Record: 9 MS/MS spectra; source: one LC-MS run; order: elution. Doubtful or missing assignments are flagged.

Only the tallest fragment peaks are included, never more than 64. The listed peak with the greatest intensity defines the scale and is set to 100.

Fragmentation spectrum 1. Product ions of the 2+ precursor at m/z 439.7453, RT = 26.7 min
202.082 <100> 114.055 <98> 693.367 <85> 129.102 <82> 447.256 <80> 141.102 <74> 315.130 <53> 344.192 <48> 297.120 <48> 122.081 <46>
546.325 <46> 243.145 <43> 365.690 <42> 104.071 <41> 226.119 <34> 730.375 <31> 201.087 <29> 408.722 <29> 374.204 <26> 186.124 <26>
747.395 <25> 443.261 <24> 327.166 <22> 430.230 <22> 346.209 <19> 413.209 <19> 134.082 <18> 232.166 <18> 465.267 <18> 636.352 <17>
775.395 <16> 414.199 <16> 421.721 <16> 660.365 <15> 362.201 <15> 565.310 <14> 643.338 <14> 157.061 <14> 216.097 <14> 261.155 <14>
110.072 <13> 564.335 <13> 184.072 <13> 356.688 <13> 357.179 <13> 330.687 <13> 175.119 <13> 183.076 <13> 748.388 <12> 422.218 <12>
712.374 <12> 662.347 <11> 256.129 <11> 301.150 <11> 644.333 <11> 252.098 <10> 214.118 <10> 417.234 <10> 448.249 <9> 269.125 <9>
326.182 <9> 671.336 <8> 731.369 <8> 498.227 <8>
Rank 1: K[Carbamidomethyl]GAGSVFR
Match probability: 20%
Next best: [Carbamidomethyl]-KGAGSVFR (15%)
Observed mass: 877.476 Da
Identified fragments, taking the likeliest candidate: 175.119 -> y1; 226.119 -> b2-NH3; 243.145 -> b2; 565.310 -> y5; 636.352 -> y6; 693.367 -> y7

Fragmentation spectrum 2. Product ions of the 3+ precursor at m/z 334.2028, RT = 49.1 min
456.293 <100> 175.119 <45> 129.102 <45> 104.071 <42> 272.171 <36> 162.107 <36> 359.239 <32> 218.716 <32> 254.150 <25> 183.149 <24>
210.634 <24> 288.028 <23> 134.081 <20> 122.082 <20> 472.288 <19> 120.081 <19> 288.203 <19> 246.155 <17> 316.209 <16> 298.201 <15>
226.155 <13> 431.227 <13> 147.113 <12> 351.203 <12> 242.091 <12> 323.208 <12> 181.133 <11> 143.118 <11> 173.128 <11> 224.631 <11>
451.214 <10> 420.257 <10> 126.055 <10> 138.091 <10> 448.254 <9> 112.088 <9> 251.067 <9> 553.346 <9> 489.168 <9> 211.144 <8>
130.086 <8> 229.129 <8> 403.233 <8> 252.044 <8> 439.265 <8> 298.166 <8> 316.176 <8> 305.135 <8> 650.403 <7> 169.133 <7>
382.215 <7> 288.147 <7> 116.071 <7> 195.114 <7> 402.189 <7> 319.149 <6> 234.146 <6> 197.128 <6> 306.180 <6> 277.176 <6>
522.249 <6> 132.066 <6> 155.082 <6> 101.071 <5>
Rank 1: [Carbamidomethyl]-VPPPPPIAR
Match probability: 60%
Observed mass: 999.587 Da
Identified fragments: 112.088 -> R-NH3 immonium; 129.102 -> a1; 175.119 -> y1; 226.155 -> a2; 229.129 -> y2-NH3; 246.155 -> y2; 254.150 -> b2; 277.176 -> y5²⁺; 323.208 -> a3; 351.203 -> b3; 359.239 -> y3; 420.257 -> a4; 439.265 -> y4-NH3; 448.254 -> b4; 456.293 -> y4; 553.346 -> y5; 650.403 -> y6

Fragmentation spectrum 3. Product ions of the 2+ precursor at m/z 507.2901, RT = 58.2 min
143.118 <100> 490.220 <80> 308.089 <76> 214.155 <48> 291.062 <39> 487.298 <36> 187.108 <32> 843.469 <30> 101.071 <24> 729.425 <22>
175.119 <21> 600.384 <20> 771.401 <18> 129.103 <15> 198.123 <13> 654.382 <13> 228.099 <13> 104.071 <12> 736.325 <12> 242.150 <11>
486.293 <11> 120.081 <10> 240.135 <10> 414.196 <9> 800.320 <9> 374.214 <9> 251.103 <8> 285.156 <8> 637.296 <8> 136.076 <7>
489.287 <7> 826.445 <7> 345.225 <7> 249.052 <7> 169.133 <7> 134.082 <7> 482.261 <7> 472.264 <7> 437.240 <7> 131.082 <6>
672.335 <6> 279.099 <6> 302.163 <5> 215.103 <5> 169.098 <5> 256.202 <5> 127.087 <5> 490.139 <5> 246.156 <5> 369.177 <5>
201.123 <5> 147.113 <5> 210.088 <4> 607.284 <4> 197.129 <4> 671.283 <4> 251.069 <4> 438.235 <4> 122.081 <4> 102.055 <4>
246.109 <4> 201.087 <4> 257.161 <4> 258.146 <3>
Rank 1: [Carbamidomethyl]-LNEILQAR
Match probability: 90%
Share of listed intensity explained: 33%
Bonds covered: 7 of 7
Observed mass: 1012.566 Da
Identified fragments: 101.071 -> Q immonium; 102.055 -> E immonium; 143.118 -> a1; 175.119 -> y1; 246.156 -> y2; 257.161 -> a2; 285.156 -> b2; 374.214 -> y3; 414.196 -> b3; 487.298 -> y4; 600.384 -> y5; 729.425 -> y6; 826.445 -> y7-NH3; 843.469 -> y7

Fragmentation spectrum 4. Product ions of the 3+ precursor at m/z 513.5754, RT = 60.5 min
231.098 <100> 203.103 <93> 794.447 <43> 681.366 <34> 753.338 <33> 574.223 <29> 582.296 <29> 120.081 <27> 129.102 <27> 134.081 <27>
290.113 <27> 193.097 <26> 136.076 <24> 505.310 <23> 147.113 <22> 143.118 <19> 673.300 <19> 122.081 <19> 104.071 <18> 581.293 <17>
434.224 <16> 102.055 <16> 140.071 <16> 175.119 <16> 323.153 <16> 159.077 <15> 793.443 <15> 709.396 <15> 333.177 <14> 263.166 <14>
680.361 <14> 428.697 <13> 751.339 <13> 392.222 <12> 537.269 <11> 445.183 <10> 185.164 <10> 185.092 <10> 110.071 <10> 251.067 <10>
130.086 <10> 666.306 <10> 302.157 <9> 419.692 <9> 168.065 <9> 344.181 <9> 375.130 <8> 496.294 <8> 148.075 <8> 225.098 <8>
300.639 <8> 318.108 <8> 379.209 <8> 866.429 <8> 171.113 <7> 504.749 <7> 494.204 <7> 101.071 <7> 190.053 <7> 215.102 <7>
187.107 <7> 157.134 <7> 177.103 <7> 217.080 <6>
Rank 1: [Carbamidomethyl]-YSHEVLSEENFK
Match probability: 45%
Next best: YSH[Carbamidomethyl]EVLSEENFK (25%)
Observed mass: 1537.704 Da
Identified fragments, taking the likeliest candidate: 102.055 -> E immonium; 110.071 -> H immonium; 120.081 -> F immonium; 129.102 -> y1-H2O; 130.086 -> y1-NH3; 136.076 -> Y immonium; 147.113 -> y1; 193.097 -> a1; 290.113 -> b2-H2O; 445.183 -> b3; 537.269 -> y4; 574.223 -> b4; 666.306 -> y5; 673.300 -> b5; 753.338 -> y6; 866.429 -> y7

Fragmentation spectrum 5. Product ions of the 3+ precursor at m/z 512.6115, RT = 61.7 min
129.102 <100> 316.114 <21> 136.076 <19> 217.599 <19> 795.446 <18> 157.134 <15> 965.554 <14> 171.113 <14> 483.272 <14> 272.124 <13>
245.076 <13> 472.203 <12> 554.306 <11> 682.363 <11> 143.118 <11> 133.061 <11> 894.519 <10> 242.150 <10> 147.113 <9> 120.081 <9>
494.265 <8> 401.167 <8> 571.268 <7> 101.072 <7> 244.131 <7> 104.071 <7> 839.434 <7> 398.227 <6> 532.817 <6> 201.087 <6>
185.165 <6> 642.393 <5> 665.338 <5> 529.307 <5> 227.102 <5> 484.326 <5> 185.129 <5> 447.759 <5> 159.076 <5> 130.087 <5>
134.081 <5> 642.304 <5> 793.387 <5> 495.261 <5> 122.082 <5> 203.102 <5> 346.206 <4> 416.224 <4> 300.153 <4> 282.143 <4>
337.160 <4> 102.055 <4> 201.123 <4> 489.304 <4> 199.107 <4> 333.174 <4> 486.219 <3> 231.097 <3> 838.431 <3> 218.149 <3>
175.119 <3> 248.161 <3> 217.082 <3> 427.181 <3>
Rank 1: [Carbamidomethyl]-VDEAVAVLQAHQAK
Match probability: 60%
Next best: VD[Carbamidomethyl]EAVAVLQAHQAK (15%)
Observed mass: 1534.813 Da
Identified fragments, taking the likeliest candidate: 101.072 -> Q immonium; 102.055 -> E immonium; 129.102 -> a1; 130.087 -> y1-NH3; 143.118 -> int AV-CO; 147.113 -> y1; 171.113 -> int AV; 201.087 -> int EA; 201.123 -> y2-NH3; 217.082 -> int DE-CO; 218.149 -> y2; 242.150 -> int LQ; 244.131 -> a2; 245.076 -> int DE; 272.124 -> b2; 282.143 -> int EAV-H2O; 300.153 -> int EAV; 316.114 -> int DEA; 333.174 -> y6-NH3²⁺; 337.160 -> int QAH; 346.206 -> y3; 398.227 -> y7²⁺; 401.167 -> b3; 447.759 -> y8²⁺; 472.203 -> b4; 483.272 -> y4; 532.817 -> y10²⁺; 554.306 -> y5; 571.268 -> b5; 642.304 -> b6; 665.338 -> y6-NH3; 682.363 -> y6; 795.446 -> y7; 894.519 -> y8; 965.554 -> y9

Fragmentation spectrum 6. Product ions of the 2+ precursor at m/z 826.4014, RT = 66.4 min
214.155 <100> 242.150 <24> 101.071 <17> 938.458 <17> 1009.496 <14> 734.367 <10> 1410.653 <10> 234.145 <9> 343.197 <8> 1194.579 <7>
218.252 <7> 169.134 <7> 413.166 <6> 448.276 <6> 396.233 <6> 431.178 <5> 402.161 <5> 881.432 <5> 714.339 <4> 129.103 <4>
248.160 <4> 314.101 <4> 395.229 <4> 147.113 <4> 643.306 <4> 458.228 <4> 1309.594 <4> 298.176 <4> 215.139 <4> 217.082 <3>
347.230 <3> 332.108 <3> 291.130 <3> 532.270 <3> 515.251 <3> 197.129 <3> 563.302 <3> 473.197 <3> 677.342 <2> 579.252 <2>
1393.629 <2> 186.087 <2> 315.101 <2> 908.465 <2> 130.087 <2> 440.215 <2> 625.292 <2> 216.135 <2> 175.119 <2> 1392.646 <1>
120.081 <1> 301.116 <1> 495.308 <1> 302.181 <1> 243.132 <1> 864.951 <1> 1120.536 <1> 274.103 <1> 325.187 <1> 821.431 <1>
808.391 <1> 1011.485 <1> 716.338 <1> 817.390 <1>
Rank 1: [Carbamidomethyl]-AITDGQAGFGNDTLSK
Match probability: 65%
Observed mass: 1650.788 Da
Identified fragments: 101.071 -> a1; 120.081 -> F immonium; 129.103 -> y1-H2O; 130.087 -> y1-NH3; 147.113 -> y1; 186.087 -> int GQ; 197.129 -> int IT-H2O; 214.155 -> a2; 215.139 -> int IT; 216.135 -> y2-H2O; 217.082 -> int TD; 234.145 -> y2; 242.150 -> b2; 274.103 -> int TDG; 301.116 -> int DGQ; 325.187 -> b3-H2O; 343.197 -> b3; 347.230 -> y3; 402.161 -> int TDGQ; 440.215 -> b4-H2O; 448.276 -> y4; 458.228 -> b4; 515.251 -> b5; 563.302 -> y5; 625.292 -> b6-H2O; 643.306 -> b6; 677.342 -> y6; 714.339 -> b7; 734.367 -> y7; 817.390 -> parent-H2O²⁺; 881.432 -> y8; 938.458 -> y9; 1009.496 -> y10; 1120.536 -> y11-NH3; 1194.579 -> y12; 1309.594 -> y13; 1392.646 -> y14-H2O; 1393.629 -> y14-NH3; 1410.653 -> y14

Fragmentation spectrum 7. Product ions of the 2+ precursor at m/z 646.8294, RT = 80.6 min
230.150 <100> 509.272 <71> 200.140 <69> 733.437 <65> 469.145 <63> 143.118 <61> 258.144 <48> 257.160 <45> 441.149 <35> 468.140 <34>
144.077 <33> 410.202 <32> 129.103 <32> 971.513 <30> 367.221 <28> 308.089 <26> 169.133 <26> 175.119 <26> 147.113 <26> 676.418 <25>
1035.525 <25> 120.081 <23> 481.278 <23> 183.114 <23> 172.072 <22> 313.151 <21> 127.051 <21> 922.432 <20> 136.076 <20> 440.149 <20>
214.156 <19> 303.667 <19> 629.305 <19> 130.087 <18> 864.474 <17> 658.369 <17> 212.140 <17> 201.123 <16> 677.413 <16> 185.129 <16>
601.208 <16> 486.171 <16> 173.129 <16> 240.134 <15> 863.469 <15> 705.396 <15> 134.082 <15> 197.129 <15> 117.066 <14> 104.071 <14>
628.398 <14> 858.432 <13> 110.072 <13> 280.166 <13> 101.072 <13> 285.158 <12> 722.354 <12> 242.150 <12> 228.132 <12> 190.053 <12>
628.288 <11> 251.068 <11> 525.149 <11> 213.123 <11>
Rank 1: [Carbamidomethyl]-SILAETEGM[Oxidation]LR
Match probability: 45%
Observed mass: 1291.644 Da
Identified fragments: 117.066 -> a1; 175.119 -> y1; 230.150 -> a2; 240.134 -> b2-H2O; 258.144 -> b2; 722.354 -> y6; 858.432 -> b8; 922.432 -> y8; 971.513 -> y9-CH4SO; 1035.525 -> y9

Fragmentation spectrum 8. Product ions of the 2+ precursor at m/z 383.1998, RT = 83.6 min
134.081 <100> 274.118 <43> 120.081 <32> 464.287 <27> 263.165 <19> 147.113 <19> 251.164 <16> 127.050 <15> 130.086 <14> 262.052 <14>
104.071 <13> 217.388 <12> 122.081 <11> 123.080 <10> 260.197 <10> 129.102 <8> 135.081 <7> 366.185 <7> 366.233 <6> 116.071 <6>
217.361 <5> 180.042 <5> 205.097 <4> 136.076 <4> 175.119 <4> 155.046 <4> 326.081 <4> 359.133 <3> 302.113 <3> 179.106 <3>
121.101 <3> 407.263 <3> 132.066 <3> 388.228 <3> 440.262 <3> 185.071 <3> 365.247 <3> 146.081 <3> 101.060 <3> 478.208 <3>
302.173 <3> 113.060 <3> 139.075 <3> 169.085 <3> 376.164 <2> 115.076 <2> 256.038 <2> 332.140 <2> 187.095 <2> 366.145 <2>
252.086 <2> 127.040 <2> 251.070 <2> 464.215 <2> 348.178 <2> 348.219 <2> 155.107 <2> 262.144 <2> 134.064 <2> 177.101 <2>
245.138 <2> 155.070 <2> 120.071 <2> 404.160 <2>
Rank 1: D[Dehydrated]GFGFIK
Match probability: 85%
Share of listed intensity explained: 36%
Bonds covered: 5 of 6
From protein: Cold shock domain-containing protein E1 (CSDE1, O75534)
Residues: 358-364
Observed mass: 764.385 Da
Identified fragments: 120.081 -> F immonium; 127.050 -> a2; 129.102 -> y1-H2O; 130.086 -> y1-NH3; 147.113 -> y1; 155.046 -> b2; 260.197 -> y2; 274.118 -> a3; 302.113 -> b3; 359.133 -> b4; 407.263 -> y3; 464.287 -> y4

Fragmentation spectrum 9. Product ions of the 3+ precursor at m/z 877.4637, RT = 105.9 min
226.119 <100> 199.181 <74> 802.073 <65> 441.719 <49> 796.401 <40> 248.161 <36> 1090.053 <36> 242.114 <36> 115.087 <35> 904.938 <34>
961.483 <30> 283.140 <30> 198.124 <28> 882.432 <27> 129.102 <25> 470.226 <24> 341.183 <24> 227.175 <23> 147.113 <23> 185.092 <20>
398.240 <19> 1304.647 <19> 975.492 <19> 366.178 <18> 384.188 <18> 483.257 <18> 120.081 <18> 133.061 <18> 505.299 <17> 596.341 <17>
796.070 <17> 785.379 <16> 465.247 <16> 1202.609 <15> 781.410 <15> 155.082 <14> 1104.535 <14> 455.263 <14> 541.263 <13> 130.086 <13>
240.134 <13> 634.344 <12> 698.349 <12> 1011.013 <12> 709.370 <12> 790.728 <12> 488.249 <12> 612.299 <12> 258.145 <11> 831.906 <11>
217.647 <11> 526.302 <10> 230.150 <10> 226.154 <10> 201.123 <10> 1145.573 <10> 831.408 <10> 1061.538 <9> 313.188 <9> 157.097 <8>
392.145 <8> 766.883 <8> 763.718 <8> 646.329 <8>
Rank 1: LLPQGTVIFEDISIEH[Carbamidomethyl]FEGTVTK
Match probability: 90%
Share of listed intensity explained: 52%
Bonds covered: 17 of 22
From protein: Cold shock domain-containing protein E1 (CSDE1, O75534)
Residues: 247-269
Observed mass: 2629.369 Da
Identified fragments: 120.081 -> F immonium; 129.102 -> y1-H2O; 130.086 -> y1-NH3; 147.113 -> y1; 199.181 -> a2; 227.175 -> b2; 230.150 -> y2-H2O; 240.134 -> int GTV-H2O; 248.161 -> y2; 258.145 -> int GTV; 283.140 -> int PQG; 384.188 -> int PQGT; 392.145 -> int FED; 483.257 -> int PQGTV; 488.249 -> y8²⁺; 505.299 -> y5; 596.341 -> int PQGTVI; 634.344 -> y6; 709.370 -> y12²⁺; 766.883 -> y13²⁺; 781.410 -> y7; 802.073 -> y21³⁺; 831.408 -> y14²⁺; 831.906 -> y14²⁺ M+1; 904.938 -> y15²⁺; 961.483 -> y16²⁺; 975.492 -> y8; 1011.013 -> y17²⁺; 1061.538 -> y18²⁺; 1090.053 -> y19²⁺; 1104.535 -> y9; 1145.573 -> y20-NH3²⁺; 1202.609 -> y21²⁺; 1304.647 -> y11

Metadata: Source organism: Homo sapiens. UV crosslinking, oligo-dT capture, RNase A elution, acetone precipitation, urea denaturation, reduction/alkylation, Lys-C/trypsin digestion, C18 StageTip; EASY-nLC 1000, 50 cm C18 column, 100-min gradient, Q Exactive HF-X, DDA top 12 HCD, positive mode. Conditions of this sample: material: CD4+ T helper cells (TH0 culture); treatment: UV crosslinking; extract: oligo-dT RNA interactome capture eluate, RNase treated. For digestion, trypsin was used. The experiment used HCD for fragmentation.